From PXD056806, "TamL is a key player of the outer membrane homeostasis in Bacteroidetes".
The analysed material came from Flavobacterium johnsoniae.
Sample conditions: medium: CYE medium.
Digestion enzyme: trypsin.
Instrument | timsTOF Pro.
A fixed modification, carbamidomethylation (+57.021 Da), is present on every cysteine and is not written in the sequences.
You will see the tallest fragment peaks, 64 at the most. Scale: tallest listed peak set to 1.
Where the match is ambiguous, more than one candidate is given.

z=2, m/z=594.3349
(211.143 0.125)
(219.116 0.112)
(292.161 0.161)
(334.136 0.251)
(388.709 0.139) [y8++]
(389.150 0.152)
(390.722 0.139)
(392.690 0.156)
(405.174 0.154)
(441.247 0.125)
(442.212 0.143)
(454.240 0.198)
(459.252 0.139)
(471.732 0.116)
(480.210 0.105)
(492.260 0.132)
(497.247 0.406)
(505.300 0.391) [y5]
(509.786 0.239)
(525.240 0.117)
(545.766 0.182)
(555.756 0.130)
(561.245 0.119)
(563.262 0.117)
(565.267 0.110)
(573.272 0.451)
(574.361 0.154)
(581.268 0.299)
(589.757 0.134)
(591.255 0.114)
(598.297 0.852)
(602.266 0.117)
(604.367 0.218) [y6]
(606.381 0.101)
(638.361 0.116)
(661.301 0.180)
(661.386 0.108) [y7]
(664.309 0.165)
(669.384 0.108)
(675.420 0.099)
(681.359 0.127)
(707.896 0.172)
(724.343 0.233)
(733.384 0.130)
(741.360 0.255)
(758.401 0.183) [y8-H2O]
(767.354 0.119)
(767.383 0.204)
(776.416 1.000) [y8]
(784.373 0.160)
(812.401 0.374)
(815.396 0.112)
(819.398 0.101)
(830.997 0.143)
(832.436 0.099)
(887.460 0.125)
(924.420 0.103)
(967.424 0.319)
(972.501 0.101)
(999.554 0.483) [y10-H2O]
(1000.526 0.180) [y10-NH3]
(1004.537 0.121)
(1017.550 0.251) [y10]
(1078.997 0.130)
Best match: GIQLN(+0.98)GVGTSIK
How sure: 85%
Mods: deamidation on N5; Molecular formula: C51H90N14O18; Calculated mass: 1186.6558 Da; Precursor mass error: -0.4 ppm; Matched intensity: 23%; Bonds covered: 5 of 11; Residues whose order the peaks leave open: G1-I2, Q3-L4, G8-K12